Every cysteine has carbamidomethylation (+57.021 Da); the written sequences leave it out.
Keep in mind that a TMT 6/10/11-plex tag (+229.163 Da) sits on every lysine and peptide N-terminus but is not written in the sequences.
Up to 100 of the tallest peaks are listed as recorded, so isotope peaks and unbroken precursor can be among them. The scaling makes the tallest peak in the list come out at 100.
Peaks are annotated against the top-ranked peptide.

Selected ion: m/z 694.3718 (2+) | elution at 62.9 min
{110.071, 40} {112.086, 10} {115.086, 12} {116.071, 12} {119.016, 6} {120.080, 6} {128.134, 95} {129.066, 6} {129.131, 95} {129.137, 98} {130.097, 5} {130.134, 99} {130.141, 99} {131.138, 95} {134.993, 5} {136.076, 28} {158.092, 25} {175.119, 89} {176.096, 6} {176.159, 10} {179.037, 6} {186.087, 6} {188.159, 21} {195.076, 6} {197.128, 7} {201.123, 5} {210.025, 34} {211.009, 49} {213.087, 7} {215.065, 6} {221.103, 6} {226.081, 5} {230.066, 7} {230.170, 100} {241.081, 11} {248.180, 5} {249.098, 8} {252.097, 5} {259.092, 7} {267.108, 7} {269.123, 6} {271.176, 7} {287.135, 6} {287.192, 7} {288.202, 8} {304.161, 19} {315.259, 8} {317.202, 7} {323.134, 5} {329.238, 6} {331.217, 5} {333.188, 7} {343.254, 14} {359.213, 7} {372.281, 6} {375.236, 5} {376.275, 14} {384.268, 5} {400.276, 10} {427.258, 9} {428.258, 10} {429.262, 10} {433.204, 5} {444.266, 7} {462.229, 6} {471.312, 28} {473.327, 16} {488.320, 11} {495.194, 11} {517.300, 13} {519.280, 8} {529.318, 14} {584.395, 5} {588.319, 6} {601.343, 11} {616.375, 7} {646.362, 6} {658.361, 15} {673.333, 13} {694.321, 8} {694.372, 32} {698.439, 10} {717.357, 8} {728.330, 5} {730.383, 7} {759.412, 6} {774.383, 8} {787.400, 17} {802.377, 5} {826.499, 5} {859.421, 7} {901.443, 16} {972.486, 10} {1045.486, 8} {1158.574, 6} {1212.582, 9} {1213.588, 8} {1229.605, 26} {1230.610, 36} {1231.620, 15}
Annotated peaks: 230.170 [cleaved tag], 130.141 [reporter], 130.134 [reporter], 129.137 [reporter], 131.138 [reporter], 128.134 [reporter], 129.131 [reporter], 175.119 [y1], 694.372 [precursor^2], 158.092 [y1-NH3], 787.400 [b5], 901.443 [b6], 658.361 [b4], 529.318 [b3], 601.343 [y5], 972.486 [b7], 400.276 [b2], 112.086 [R-NH3 immonium], 288.202 [y2], 730.383 [y6], 271.176 [y2-NH3], 287.192 [b1], 859.421 [y7], 372.281 [a2], 759.412 [a5]
Interpretation: GLEEENAQLR
Confidence: 99%
Alternatives: nothing close
Modified residues: only the fixed ones
Chemical formula: C55[13C]4H99N16[15N]O21
Intensity explained: 55%
Protein: Pre-B-cell leukemia transcription factor-interacting protein 1 (PBXIP1, Q96AQ6)
Location: 305-314
Organism: Homo sapiens
Observed mass: 1386.729 Da
Residues whose order the peaks leave open: none

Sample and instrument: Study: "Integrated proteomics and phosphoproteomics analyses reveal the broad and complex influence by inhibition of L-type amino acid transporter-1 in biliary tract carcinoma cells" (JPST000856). Organism(s): Homo sapiens. The sample: strain: KKU-213; material: biliary tract cancer cells; extract: whole proteome. Cleavage enzyme: trypsin. Note that the instrument was Q Exactive.